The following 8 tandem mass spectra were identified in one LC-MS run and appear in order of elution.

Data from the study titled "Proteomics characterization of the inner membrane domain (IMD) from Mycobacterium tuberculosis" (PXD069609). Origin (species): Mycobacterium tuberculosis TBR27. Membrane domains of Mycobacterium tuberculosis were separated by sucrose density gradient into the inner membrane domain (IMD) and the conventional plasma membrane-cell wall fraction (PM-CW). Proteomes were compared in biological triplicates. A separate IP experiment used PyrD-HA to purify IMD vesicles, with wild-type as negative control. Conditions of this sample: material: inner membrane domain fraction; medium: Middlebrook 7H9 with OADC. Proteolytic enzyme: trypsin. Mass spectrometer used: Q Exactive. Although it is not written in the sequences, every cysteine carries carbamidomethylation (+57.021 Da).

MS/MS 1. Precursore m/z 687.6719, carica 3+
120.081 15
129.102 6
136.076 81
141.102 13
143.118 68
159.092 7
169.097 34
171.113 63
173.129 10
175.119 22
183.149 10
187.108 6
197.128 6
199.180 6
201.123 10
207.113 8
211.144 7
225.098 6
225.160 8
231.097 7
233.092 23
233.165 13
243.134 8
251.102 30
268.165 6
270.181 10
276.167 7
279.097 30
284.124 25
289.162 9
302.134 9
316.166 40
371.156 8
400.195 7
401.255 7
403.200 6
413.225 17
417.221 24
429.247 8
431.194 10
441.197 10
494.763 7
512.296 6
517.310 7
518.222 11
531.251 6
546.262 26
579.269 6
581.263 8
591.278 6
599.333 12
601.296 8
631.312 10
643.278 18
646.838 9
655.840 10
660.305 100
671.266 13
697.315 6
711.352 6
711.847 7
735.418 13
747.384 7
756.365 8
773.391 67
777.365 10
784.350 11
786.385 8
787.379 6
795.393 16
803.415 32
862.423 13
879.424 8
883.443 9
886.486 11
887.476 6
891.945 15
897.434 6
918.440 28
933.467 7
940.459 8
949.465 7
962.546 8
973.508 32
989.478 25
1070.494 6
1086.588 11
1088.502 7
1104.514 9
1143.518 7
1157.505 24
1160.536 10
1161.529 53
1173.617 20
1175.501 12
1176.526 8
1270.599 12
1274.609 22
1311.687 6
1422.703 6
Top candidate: YDTELEHSLSIINEQNR - 0.90
Mods: none
Explained intensity: 43%
Assigned peaks:
y5: 660.305
imm(Y): 136.076
y6: 773.391
y8: 973.508
a2: 251.102
b2: 279.097
y4: 546.262
y3: 417.221
b10-H2O: 1157.505
y1: 175.119
y10: 1173.617
y5-NH3: 643.278
y15^2+: 891.945
b11-H2O: 1270.599
y9: 1086.588
y7: 886.486
y11^2+: 655.840
int. SL: 201.123
int. SL-CO: 173.129
y2: 289.162
y11-H2O^2+: 646.838
y15-NH3^2+: 883.443
int. EL: 243.134
y6-NH3: 756.365
y16-H2O^2+: 940.459
int. TE: 231.097
b9: 1088.502
y16^2+: 949.465
y12-NH3^2+: 711.847
y3-NH3: 400.195
y12-H2O^2+: 711.352
y12-NH3: 1422.703
y7 iso1: 887.476
int. HS: 225.098
Likely also present: AVVSDPAFIGDANGFSVHTR (3+), giving b2 171.113, b3 270.181, y2 276.167, y3 413.225, y4 512.296, y5 599.333, y7 803.415, y11 1160.536

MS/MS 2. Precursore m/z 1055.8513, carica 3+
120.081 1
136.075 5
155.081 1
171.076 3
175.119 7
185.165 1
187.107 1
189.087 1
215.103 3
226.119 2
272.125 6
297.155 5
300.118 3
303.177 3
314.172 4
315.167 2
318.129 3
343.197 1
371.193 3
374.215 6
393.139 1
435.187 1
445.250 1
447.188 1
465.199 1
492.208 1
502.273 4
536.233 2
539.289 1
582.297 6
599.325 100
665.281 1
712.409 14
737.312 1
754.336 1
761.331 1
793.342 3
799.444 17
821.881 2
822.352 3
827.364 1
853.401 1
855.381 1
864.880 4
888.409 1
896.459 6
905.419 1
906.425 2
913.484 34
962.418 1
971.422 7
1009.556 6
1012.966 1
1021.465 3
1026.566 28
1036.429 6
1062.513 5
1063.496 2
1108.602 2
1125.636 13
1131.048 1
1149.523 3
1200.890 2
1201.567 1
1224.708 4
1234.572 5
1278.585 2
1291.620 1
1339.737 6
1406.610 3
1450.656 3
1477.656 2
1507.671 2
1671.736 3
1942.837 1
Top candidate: STEFAEQIRGDTDGYGVDVVLNSLPGAAQR - 0.99
Mods: none
Explained intensity: 87%
Protein: Mycolipanoate synthase (msl3, A0A089QRB9)
Species: Mycobacterium tuberculosis
Assigned peaks:
y6: 599.325
y9: 913.484
y10: 1026.566
y8: 799.444
y7: 712.409
y11: 1125.636
y1: 175.119
b18^2+: 971.422
int. GVD: 272.125
y10-NH3: 1009.556
y3: 374.215
y9-NH3: 896.459
y6-NH3: 582.297
y13: 1339.737
imm(Y): 136.075
b11: 1234.572
b9: 1062.513
int. PGAA: 297.155
int. VDV: 314.172
y5: 502.273
y12: 1224.708
b2-H2O: 171.076
y2: 303.177
b3: 318.129
int. VD: 215.103
int. EQI: 371.193
b7: 793.342
b3-H2O: 300.118
b13: 1450.656
b5: 536.233
b8: 906.425
b14: 1507.671
int. LNS: 315.167
y11-NH3: 1108.602
int. PGA: 226.119
int. VD-CO: 187.107
b4: 465.199
b18-H2O^2+: 962.418
int. YGVD: 435.187
b15-NH3^2+: 827.364
y4: 445.250
b6: 665.281
imm(F): 120.081
int. DGYG: 393.139
b8-H2O: 888.409
b16-H2O^2+: 855.381
int. PG: 155.081
b2: 189.087
b4-H2O: 447.188
b14^2+: 754.336

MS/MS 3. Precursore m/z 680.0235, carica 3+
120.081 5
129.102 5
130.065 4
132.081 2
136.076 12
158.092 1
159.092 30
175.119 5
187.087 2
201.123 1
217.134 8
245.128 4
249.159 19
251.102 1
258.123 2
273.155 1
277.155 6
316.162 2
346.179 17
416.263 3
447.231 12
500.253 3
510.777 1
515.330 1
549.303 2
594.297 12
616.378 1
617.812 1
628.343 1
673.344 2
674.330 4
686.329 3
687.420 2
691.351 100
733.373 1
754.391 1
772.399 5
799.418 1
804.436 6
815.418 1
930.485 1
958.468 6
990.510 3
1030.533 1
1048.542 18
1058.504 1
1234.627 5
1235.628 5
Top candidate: YIGSKPSPFAWIPFGGGTR - 0.99
Mods: none
Explained intensity: 86%
Protein: Putative cytochrome P450 138 (cyp138, P9WPM3)
Species: Mycobacterium tuberculosis
Assigned peaks:
y7: 691.351
imm(W): 159.092
a2: 249.159
b10: 1048.542
y7^2+: 346.179
y6: 594.297
imm(Y): 136.076
y5: 447.231
int. PF-CO: 217.134
y8: 804.436
b2: 277.155
b11 iso1: 1235.628
imm(F): 120.081
y1: 175.119
b11: 1234.627
int. PF: 245.128
y9: 990.510
int. PSPFAW: 686.329
int. PSPFA: 500.253
y7-H2O: 673.344
b5: 549.303
b3-H2O: 316.162
int. AW: 258.123
int. GSK: 273.155
b10-H2O: 1030.533
y1-NH3: 158.092
b11^2+: 617.812
b6-H2O: 628.343

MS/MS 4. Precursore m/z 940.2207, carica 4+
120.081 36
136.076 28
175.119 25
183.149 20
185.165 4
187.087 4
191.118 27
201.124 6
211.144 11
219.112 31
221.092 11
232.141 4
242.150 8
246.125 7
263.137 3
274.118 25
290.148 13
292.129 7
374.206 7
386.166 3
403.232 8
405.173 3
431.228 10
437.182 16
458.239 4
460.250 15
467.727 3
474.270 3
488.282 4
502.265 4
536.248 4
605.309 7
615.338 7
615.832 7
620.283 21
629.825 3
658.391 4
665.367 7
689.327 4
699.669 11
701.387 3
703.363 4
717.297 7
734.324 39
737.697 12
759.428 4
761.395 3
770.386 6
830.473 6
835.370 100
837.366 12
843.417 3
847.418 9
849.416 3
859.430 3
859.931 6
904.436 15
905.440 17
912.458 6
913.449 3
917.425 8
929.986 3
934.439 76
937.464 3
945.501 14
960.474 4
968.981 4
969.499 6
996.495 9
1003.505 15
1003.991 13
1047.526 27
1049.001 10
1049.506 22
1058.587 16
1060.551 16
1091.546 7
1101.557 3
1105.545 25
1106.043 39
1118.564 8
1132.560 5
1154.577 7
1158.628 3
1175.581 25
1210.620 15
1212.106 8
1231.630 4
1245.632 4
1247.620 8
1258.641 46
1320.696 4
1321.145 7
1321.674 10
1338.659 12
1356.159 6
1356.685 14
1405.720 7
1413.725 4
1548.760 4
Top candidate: FAADGYQLVLAGHTHGGQLCLPLYGALVTNCGLDR - 0.99
Mods: only the fixed ones
Explained intensity: 68%
Assigned peaks:
y7: 835.370
y8: 934.439
b21^2+ iso1: 1106.043
y6: 734.324
imm(F): 120.081
b2: 219.112
imm(Y): 136.076
y9: 1047.526
a2: 191.118
y11: 1175.581
y1: 175.119
int. LC: 274.118
b21^2+: 1105.545
b20^2+ iso1: 1049.506
y5: 620.283
int. LP-CO: 183.149
y19^2+: 1060.551
b23^2+: 1210.620
b26^3+: 904.436
y4: 460.250
b3: 290.148
y12: 1338.659
int. GY: 221.092
int. LP: 211.144
b20^3+: 699.669
b20^2+: 1049.001
int. PLYG: 431.228
y3: 403.232
y8-NH3: 917.425
y10: 1118.564
int. QL: 242.150
y6-NH3: 717.297
int. YQ: 292.129
int. PLY: 374.206
int. LC-CO: 246.125
b18^2+: 912.458
int. VT: 201.124
b19^2+ iso1: 969.499
b26^2+: 1356.159
b11-NH3: 1132.560
b19-NH3^2+: 960.474
y14: 1548.760
int. PLYGA: 502.265
b19^2+: 968.981
y10-NH3: 1101.557
b4: 405.173
y8^2+: 467.727
Likely also present: VAVFAVGEKADAAVAAGADVVGSDDLIER (3+), giving b5 488.282, y7 847.418, y9 1003.505, b12 1158.628

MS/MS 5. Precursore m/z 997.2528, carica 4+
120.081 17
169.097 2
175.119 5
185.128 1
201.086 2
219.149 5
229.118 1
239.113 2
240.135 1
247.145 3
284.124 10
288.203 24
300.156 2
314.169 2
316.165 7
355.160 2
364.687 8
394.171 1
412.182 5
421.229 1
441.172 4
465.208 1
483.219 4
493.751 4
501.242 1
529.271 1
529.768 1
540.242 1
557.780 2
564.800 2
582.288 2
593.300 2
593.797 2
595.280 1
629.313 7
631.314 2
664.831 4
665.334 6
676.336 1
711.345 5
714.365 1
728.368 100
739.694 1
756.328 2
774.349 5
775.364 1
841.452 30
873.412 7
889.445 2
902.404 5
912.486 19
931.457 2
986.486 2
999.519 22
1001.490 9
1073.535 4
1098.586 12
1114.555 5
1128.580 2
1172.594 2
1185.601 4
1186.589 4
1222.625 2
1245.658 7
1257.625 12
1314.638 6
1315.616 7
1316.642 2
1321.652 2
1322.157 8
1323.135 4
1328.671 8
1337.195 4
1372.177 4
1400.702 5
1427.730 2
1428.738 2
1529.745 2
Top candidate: GAPADAGSFGAVIAEPSATYRPGQAVEAVFVSALPNNDLR - 0.90
Mods: none
Explained intensity: 73%
Protein: Neutral ceramidase (Rv0669c, O06769)
Species: Mycobacterium tuberculosis
Assigned peaks:
y6: 728.368
y7: 841.452
y2: 288.203
y9: 999.519
y8: 912.486
imm(F): 120.081
y10: 1098.586
int. PAD: 284.124
y6^2+: 364.687
y5^2+: 316.165
y11: 1245.658
b15: 1314.638
y6-NH3: 711.345
b9: 774.349
y1: 175.119
b13: 1114.555
b11: 902.404
b5: 412.182
int. VF-CO: 219.149
b6: 483.219
int. PNND: 441.172
b14 iso1: 1186.589
b14: 1185.601
int. VF: 247.145
b28^2+: 1321.652
b21-H2O^2+: 986.486
b9-H2O: 756.328
y5: 631.314
int. AE: 201.086
int. IAE: 314.169
int. AP: 169.097
int. PGQAVE: 582.288
int. AVE: 300.156
int. APAD: 355.160
y27-H2O^2+: 1427.730
y7^2+: 421.229
b9 iso1: 775.364
int. PSATYR: 676.336
b5-H2O: 394.171
b7: 540.242
b6-H2O: 465.208
int. VE: 229.118
int. APA: 240.135
int. IA: 185.128

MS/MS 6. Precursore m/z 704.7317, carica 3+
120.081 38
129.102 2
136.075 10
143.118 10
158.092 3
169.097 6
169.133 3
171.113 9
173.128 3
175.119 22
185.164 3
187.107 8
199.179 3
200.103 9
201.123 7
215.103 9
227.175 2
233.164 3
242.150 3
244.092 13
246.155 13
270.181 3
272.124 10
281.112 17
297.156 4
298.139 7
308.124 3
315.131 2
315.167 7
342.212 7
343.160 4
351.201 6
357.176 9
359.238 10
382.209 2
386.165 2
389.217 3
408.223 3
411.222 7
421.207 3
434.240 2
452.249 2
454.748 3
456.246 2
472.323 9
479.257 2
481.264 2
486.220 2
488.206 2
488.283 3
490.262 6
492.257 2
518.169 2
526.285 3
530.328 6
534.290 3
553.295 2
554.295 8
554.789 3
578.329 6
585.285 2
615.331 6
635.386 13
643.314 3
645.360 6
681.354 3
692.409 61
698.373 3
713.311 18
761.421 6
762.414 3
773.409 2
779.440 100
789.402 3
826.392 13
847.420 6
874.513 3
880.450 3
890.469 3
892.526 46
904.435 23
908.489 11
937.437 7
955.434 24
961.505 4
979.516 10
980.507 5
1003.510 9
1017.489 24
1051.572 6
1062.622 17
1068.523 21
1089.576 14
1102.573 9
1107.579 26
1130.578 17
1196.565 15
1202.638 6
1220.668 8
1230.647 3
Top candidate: GLGPGPVTTGAAAGLLSGYLLAR - 0.99
Mods: none
Explained intensity: 53%
Protein: Probable cation-transporting ATPase I (ctpH, A0A045HTY2)
Species: Mycobacterium tuberculosis
Assigned peaks:
y7: 779.440
y6: 692.409
y8: 892.526
b14: 1107.579
y1: 175.119
y10: 1062.622
b14-H2O: 1089.576
y5: 635.386
y2: 246.155
b11: 908.489
a2: 143.118
imm(Y): 136.075
b12: 979.516
y3: 359.238
y4: 472.323
b2: 171.113
int. GAA: 200.103
b15: 1220.668
int. VT: 201.123
y3-NH3: 342.212
b7: 578.329
y7-H2O: 761.421
int. PGPV: 351.201
b15-H2O: 1202.638
b12 iso1: 980.507
b12-H2O: 961.505
int. VT-CO: 173.128
b9-H2O: 762.414
int. LL-CO: 199.179
y8-H2O: 874.513
b11-H2O: 890.469
int. SGY: 308.124
int. LSGY: 421.207
y1-NH3: 158.092
int. AGL: 242.150
int. PVTTG: 456.246
int. PGPVTT: 553.295
b5: 382.209
int. LL: 227.175
b6: 479.257
int. PGPVT: 452.249
Likely also present: VAVFAVGEKADAAVAAGADVVGSDDLIER (4+), giving b3 270.181, b5 488.283, y4 530.328, y5 645.360, b8 773.409, y7 847.420, y8 904.435, y9 1003.510, y10 1102.573

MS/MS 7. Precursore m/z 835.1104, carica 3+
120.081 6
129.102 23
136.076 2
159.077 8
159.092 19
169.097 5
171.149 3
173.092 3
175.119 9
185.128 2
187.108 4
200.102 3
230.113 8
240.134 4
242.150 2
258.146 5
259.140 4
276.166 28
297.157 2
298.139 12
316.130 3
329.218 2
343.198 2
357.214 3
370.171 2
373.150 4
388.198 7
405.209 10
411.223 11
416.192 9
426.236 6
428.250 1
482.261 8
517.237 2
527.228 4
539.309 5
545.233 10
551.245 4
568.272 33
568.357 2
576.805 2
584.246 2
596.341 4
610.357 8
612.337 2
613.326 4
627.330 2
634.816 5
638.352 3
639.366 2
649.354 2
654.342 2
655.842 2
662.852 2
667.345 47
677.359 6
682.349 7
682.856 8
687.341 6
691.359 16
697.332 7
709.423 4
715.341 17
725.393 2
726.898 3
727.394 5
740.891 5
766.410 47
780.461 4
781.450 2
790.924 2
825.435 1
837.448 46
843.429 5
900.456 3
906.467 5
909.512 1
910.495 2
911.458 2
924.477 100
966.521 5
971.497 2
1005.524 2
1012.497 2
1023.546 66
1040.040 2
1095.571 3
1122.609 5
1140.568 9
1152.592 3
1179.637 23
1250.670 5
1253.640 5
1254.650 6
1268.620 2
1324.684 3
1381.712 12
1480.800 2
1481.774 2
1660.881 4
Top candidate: TGAWEGLKPAELAGVVSAVVYETR - 0.99
Mods: none
Explained intensity: 83%
Protein: Probable helicase HelY (helY, P9WMR1)
Species: Mycobacterium tuberculosis
Assigned peaks:
y8: 924.477
y9: 1023.546
y6: 766.410
y5: 667.345
y7: 837.448
y4: 568.272
y2: 276.166
y11: 1179.637
imm(W): 159.092
b7: 715.341
b14^2+: 691.359
b14: 1381.712
int. PAE: 298.139
int. PAEL: 411.223
y3: 405.209
b5: 545.233
y1: 175.119
b11: 1140.568
b4: 416.192
int. PAELA: 482.261
b3: 230.113
b14-H2O^2+ iso1: 682.856
b2: 159.077
b7-H2O: 697.332
b14-H2O^2+: 682.349
a4: 388.198
b12 iso1: 1254.650
a7: 687.341
int. KPAE: 426.236
b15^2+: 740.891
b8: 843.429
b12: 1253.640
int. PA: 169.097
y8-H2O: 906.467
int. VSA: 258.146
y10: 1122.609
y12: 1250.670
y4-NH3: 551.245
y16: 1660.881
int. VSA-H2O: 240.134
int. WEG: 373.150
y2-NH3: 259.140
b5-H2O: 527.228
int. VS: 187.108
int. VVSA: 357.214
b13: 1324.684
int. WE: 316.130
int. LA: 185.128
b13^2+: 662.852
b6-H2O: 584.246
a5: 517.237
imm(Y): 136.076
int. LAG: 242.150
int. GVVS: 343.198
b12^2+: 627.330
int. EGLK: 428.250

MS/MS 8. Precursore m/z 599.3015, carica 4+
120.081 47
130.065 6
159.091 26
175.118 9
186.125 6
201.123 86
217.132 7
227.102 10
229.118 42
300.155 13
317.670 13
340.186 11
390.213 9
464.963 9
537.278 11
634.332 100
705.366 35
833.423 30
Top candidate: DLAPELAGFWTGGFVQAPFNTR - 0.90
Mods: none
Explained intensity: 94%
Protein: Trans-acting enoyl reductase (Rv2953, P9WGV5)
Species: Mycobacterium tuberculosis
Assigned peaks:
y5: 634.332
a2: 201.123
imm(F): 120.081
b2: 229.118
y6: 705.366
y7: 833.423
imm(W): 159.091
y5^2+: 317.670
b3: 300.155
y4: 537.278
int. PEL: 340.186
int. PE: 227.102
y3: 390.213
y1: 175.118